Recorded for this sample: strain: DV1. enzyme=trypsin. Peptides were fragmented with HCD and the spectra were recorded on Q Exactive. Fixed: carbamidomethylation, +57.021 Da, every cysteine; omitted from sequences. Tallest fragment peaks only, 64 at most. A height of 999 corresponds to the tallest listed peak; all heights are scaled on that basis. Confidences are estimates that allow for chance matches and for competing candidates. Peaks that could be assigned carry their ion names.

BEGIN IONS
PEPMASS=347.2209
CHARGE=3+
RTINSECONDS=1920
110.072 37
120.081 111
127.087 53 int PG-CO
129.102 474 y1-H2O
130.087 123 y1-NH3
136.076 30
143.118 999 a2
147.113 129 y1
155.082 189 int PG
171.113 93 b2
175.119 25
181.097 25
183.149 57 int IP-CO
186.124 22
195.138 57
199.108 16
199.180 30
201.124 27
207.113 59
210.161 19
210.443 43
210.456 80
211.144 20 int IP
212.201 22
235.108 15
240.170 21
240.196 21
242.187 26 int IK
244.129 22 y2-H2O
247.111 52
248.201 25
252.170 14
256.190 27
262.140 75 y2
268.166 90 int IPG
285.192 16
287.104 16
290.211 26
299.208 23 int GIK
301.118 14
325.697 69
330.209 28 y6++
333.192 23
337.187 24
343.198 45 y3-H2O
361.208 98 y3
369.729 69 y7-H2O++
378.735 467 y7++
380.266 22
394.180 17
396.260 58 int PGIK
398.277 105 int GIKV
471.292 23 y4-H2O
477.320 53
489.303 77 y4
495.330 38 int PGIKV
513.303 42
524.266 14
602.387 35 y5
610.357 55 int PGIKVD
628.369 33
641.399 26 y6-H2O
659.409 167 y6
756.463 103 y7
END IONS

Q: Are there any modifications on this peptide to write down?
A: No.

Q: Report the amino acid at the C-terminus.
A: The residue is lysine (K).

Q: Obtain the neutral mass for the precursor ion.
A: It is 1038.641 Da, since (m/z − 1.00728) × 3 gives that value.

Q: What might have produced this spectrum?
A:
  GIIPGIKVDK | 0.99

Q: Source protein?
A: Fructose-bisphosphate aldolase (BOX15_Mlig011175g3, A0A267DJF5), residues 109 to 118; the same sequence is also encoded elsewhere (other genes: 4).

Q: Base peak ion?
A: m/z 143.118 is a2: the first 2 residues (GI), charge 1+, minus CO.

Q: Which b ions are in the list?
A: b2.

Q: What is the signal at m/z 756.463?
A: The ion observed at m/z 756.463 is y7. It represents the last 7 residues (PGIKVDK), charge 1+.